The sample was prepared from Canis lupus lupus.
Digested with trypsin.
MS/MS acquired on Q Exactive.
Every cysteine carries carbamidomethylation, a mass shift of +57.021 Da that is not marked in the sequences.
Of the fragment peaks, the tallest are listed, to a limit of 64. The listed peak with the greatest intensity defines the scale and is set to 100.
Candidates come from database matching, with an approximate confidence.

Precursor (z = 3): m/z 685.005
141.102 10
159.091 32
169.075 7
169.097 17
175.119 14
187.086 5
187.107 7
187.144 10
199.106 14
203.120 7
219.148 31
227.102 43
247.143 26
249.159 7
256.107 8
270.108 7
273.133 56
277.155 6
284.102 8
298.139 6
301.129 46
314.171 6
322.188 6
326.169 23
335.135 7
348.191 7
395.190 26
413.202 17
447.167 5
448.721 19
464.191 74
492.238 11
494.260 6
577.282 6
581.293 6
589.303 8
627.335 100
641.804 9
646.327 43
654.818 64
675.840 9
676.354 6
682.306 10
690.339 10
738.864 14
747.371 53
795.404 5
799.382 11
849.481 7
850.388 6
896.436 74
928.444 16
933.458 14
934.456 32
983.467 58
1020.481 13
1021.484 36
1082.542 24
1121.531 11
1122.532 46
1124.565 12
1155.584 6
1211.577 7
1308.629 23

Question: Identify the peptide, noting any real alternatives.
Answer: NWYLPAPEVSPGDPAHFR (near certain)

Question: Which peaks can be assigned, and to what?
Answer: y5 627.335, y8 896.436, b3 464.191, y12^2+ 654.818, y9 983.467, a2 273.133, b2 301.129, int PE 227.102, imm W 159.091, int PAPE 395.190, y10 1082.542, int PEV 326.169, y12 1308.629, y8^2+ 448.721, int PEVS 413.202, int PA 169.097, y1 175.119, y14^2+ 738.864, int PE-CO 199.106, y9^2+ 492.238, y7 799.382, int PA-CO 141.102, y13^2+ 690.339, b2-NH3 284.102, y11 1211.577, int PGD 270.108, int VS 187.107, int YL-CO 249.159, int PAPEVS 581.293, int PAPEV 494.260, y5^2+ 314.171, y2 322.188, int APE 298.139, int YL 277.155, b4 577.282, y15^2+ 795.404, b3-NH3 447.167
Looks chimeric with: VFTSWTGGGAAASR (2+), giving b2 247.143, b3 348.191, y7 589.303, y8 646.327, y9 747.371, y10 933.458, y11 1020.481, y12 1121.531